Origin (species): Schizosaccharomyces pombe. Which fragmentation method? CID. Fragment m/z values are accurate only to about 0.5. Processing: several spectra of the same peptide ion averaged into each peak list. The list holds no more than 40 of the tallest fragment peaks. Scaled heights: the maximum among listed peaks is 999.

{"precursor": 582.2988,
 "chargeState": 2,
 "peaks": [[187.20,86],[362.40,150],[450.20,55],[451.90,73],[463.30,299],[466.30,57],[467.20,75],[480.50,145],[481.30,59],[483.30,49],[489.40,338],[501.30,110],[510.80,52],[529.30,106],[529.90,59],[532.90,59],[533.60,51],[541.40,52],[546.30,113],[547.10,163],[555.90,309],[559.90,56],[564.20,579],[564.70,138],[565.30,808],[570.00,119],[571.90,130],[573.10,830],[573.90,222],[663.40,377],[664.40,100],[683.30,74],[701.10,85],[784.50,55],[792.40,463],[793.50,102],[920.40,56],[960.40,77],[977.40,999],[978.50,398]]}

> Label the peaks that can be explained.
b2 (187.20); y4 (362.40); y9-H2O++ (451.90); y5 (463.30); y10-H2O++ (480.50); b5-H2O (483.30); y10++ (489.40); b5 (501.30); y11-H2O++ (529.90); p-H2O++ (573.10); y7 (663.40); y7 isotope (664.40); b7-H2O (683.30); b8-H2O (784.50); y8 (792.40); y8 isotope (793.50); y9 (920.40); y10-NH3 (960.40); y10 (977.40); y10 isotope (978.50)

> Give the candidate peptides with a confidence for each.
1. SVGQESITGSAK	very strong

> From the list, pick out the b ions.
b2 and b5.

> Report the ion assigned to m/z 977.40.
m/z 977.40 is due to y10, that is, the last 10 residues (GQESITGSAK), charge 1+.

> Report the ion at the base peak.
Ion: y10. m/z: 977.40. Corresponds to the last 10 residues (GQESITGSAK), charge 1+.

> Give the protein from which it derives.
Uncharacterized AAA domain-containing protein C16E9.10c (SPBC16E9.10c, O14325), residues 134 to 145.